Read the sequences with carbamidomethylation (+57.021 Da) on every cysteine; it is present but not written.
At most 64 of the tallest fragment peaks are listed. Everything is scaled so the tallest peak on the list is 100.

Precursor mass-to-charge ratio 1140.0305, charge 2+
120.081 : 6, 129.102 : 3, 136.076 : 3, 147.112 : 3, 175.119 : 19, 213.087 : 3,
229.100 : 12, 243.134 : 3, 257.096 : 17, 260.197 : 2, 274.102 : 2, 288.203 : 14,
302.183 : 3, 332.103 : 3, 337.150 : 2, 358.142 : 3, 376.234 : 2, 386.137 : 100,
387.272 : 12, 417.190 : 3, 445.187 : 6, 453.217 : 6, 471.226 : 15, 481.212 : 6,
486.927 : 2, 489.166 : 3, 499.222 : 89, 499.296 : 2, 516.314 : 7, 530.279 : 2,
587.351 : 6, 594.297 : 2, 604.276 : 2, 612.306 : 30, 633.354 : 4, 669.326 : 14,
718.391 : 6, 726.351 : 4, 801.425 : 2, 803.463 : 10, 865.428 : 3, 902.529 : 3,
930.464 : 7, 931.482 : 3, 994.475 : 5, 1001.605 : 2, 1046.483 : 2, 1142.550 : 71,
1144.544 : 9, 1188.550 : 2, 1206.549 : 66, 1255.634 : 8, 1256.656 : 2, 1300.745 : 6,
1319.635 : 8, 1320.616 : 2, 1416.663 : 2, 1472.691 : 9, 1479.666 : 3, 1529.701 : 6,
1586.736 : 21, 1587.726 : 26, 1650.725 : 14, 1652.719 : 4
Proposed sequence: CIELLGGGCLPDEM(ox)MAEVLR
ID confidence: very high
PTMs: oxidation on M14
Molecular formula: C94H159N25O32S4
Calculated mass: 2278.0466 Da
Precursor error: -0.1 ppm
Share of listed intensity explained: 44%
Backbone bonds with an ion: 12 of 19
From protein: Importin-5 (LOC118262844, A0A2H1V8C6)
Peak assignments:
m/z 175.119: y1
m/z 288.203: y2
m/z 332.103: int GGGC
m/z 387.272: y3
m/z 489.166: int PDEM(ox)
m/z 516.314: y4
m/z 587.351: y5
m/z 718.391: y6
m/z 801.425: y7-CH4SO
m/z 865.428: y7
m/z 994.475: y8
m/z 1142.550: y10-CH4SO
m/z 1188.550: y10-H2O
m/z 1206.549: y10
m/z 1255.634: y11-CH4SO
m/z 1319.635: y11
m/z 1472.691: y13-CH4SO
m/z 1479.666: y12
m/z 1529.701: y14-CH4SO
m/z 1586.736: y15-CH4SO
m/z 1587.726: y15-CH4SO 13C
m/z 1650.725: y15

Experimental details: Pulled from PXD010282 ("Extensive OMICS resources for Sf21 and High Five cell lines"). Organisms in this study: Spodoptera frugiperda and Trichoplusia ni. The digestion used trypsin. The software merged each recognised isotope cluster into one peak at charge 1.